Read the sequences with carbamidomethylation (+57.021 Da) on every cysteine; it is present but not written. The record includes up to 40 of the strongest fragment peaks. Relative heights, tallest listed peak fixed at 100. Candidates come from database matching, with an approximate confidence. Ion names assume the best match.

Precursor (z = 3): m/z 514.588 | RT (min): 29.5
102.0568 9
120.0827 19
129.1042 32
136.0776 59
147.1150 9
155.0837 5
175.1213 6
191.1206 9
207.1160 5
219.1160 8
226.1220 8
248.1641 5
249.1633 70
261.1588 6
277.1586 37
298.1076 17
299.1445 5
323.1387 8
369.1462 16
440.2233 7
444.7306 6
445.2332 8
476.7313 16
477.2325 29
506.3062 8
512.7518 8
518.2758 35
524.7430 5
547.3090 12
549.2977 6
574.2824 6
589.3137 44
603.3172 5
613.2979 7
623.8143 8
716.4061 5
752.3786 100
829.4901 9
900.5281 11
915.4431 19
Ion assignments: nothing assigned
Ranking: none found
Measured neutral mass: 1540.742 Da

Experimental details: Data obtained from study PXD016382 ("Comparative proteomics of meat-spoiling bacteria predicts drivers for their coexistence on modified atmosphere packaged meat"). Sample details: material: bacterial cells; medium: meat simulation medium; time: exponential growth phase. Peptides were produced with trypsin as the protease. Acquisition: HCD on Q Exactive HF-X.